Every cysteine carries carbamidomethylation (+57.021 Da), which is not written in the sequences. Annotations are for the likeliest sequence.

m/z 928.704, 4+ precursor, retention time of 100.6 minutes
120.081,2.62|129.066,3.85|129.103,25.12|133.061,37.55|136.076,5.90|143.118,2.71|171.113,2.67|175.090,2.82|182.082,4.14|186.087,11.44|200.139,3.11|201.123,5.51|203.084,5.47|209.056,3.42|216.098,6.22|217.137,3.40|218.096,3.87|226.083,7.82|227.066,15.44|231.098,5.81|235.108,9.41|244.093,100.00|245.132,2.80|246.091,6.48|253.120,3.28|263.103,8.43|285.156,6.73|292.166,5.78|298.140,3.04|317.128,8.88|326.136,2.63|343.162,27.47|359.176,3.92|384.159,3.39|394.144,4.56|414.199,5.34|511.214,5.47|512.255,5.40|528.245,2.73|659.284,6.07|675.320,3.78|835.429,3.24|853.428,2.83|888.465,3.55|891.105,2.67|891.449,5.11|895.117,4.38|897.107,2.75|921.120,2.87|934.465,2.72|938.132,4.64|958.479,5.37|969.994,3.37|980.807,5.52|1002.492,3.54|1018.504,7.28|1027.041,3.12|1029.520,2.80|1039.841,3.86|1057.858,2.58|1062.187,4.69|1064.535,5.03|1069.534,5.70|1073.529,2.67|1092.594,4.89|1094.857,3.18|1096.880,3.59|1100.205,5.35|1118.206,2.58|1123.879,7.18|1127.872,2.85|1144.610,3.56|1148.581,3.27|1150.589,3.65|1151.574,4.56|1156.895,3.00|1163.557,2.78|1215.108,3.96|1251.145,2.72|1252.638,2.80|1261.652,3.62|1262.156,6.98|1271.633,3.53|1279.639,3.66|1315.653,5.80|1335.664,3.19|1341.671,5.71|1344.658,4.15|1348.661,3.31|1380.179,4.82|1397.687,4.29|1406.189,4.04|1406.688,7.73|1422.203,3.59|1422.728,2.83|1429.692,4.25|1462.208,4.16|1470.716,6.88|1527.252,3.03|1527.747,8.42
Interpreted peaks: 182.082 y1 +Y, 253.120 y2 +A, 384.159 y3 +M, 512.255 y4 +K, 675.320 y5 +Y, 1144.610 y9, 969.994 y16++, 1261.652 y22++, 1341.671 y23++ +C, 1406.189 y24++ +E, 1470.716 y25++ +E, 980.807 y25+++, 1527.252 y26++ +I, 1018.504 y26+++, 1062.187 y27+++ +M, 1100.205 y28+++ +N, 1123.879 y29+++ +A, 1156.895 y30+++ +V, 244.093 b2 +DQ, 343.162 b3 +V, 414.199 b4 +A, 528.245 b5 +N, 659.284 b6 +M, 235.108 y2-H2O, 1252.638 y22-H2O++, 1397.687 y24-NH3++, 1462.208 y25-NH3++, 226.083 b2-H2O, 227.066 b2-NH3, 326.136 b3-NH3, 511.214 b5-NH3, 216.098 a2, 143.118 internal VA-CO, 171.113 internal VA, 175.090 internal MA-CO, 186.087 internal AN, 203.084 internal MA, 217.137 internal MI-CO, 218.096 internal NM-CO, 245.132 internal MI, 246.091 internal NM, 285.156 internal VAN, 292.166 internal YK, 317.128 internal ANM, 359.176 internal NMI, 136.076 immonium Y, 1262.156 y22++ iso1, 1406.688 y24++ iso1, 1527.747 y26++ iso1
Possible identities:
  DQVANMIEECGGIDKIEALQSHEKVEIYKMAY - 90%
Monoisotopic mass: 3710.7630 Da
Matched intensity: 60%
Cleavages seen: 16 of 31
Observed mass: 3710.787 Da
Stretches of unproven order: D1-Q2, G11-I16, E17-E23, K24-I27

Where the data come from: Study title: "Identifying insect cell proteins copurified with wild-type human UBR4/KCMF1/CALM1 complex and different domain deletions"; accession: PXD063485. Sample source (organism): Trichoplusia ni. Protease used: Asp-N. MS/MS on Orbitrap Exploris 480, fragmentation by HCD.